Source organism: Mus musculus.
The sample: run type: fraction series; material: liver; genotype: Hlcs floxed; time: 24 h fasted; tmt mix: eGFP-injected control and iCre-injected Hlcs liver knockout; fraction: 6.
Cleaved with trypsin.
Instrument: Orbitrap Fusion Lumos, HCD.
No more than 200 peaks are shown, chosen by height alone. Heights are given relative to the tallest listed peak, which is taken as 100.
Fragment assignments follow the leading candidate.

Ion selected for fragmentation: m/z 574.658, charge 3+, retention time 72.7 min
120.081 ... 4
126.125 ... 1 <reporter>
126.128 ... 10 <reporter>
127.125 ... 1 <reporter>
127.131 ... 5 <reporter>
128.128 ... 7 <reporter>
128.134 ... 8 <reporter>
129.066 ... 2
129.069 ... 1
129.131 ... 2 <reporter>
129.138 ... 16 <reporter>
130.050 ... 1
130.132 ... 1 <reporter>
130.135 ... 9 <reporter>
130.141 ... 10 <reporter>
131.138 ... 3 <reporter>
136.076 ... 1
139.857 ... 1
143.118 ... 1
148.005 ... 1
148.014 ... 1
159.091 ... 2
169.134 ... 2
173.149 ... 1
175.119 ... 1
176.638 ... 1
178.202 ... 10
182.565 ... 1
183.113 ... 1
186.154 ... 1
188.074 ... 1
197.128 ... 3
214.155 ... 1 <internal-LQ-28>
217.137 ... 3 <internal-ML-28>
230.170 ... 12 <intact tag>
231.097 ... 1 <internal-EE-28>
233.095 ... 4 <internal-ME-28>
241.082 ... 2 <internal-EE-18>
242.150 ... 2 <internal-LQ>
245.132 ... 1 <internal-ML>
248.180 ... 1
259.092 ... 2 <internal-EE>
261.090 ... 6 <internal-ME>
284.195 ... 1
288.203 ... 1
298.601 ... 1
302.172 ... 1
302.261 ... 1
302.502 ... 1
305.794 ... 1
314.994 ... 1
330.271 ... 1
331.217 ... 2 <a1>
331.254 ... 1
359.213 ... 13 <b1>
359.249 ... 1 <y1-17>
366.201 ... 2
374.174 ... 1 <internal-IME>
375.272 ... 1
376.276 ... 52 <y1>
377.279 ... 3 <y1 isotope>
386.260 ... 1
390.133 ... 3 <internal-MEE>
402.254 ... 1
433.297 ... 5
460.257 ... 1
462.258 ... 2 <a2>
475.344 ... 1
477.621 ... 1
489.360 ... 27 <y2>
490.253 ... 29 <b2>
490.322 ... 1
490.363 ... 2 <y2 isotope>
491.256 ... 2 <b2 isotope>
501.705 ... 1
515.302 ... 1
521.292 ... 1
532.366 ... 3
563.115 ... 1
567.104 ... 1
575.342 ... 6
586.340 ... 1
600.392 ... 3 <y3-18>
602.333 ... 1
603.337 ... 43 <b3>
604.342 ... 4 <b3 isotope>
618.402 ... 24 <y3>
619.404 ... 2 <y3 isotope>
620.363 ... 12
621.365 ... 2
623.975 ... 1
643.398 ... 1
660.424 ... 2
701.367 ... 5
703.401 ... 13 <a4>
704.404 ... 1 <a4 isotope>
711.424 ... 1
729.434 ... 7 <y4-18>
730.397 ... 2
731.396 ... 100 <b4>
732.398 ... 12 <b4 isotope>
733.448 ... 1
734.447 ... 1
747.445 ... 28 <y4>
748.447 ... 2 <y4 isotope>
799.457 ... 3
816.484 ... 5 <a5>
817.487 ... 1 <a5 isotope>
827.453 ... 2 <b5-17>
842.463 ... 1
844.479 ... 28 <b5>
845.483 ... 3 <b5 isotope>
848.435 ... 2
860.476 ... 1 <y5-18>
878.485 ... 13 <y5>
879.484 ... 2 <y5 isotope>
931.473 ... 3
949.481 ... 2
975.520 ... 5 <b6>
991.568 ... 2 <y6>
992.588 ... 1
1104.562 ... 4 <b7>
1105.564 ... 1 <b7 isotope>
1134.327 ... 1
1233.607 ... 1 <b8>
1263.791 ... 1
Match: [+229.1629]-EMLQIMEEIK[+229.1629]
Certainty: 0.99
Other contenders: none
Mods: a TMT 6/10/11-plex tag on the N-terminus and a TMT 6/10/11-plex tag on K10; Formula: C70[13C]8H134N14[15N]2O22S2; Theoretical neutral mass: 1720.9509 Da; Intensity explained: 83%; Backbone bonds with an ion: 9 of 9; Precursor neutral mass: 1720.952 Da